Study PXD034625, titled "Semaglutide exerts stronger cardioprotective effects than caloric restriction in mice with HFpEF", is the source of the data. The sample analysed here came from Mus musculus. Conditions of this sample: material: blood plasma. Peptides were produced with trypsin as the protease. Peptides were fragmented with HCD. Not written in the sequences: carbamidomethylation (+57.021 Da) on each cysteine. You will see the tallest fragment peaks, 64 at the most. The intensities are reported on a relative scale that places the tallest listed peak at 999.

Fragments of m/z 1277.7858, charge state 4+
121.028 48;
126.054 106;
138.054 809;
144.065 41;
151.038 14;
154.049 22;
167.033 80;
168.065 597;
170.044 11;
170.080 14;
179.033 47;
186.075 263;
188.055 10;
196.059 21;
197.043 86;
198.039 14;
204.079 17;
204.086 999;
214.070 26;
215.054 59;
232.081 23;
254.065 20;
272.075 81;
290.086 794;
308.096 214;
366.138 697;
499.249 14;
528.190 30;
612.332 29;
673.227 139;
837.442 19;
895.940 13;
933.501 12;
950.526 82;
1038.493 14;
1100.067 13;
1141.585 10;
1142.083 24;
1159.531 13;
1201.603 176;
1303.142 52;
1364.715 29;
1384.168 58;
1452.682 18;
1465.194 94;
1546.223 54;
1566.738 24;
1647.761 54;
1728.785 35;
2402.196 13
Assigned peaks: 499.249: b5; 612.332: b6 +L; 837.442: b8 +PQ; 950.526: b9 +L; 1364.715: b13; 933.501: b9-NH3; 138.054: HexNAc fragment oxonium; 144.065: HexNAc fragment oxonium; 168.065: HexNAc-2H2O oxonium; 186.075: HexNAc-H2O oxonium; 204.086: HexNAc oxonium; 290.086: NeuGc-H2O oxonium; 308.096: NeuGc oxonium; 366.138: HexHexNAc oxonium; 528.190: Hex2HexNAc oxonium; 1100.067: Y0^2; 1201.603: Y1^2; 1303.142: Y2^2; 1384.168: Y3^2; 1465.194: Y4^2; 1546.223: Y5^2; 2402.196: Y1
Ranked matches:
  LQEGALPQLPPGYPPHSGAN(+2908.98)R [0.90]
Modified residues: an N-glycan of composition HexNAc5Hex6NeuGc3 on N20 | Molecular formula: C207H327N37O111 | Monoisotopic mass: 5107.1081 Da | Precursor mass error: +1.2 ppm | Matched intensity: 83% | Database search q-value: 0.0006 | Precursor neutral mass: 5107.114 Da | Residues whose order the peaks leave open: L1-A5, P7-Q8, P10-Y13, P14-R21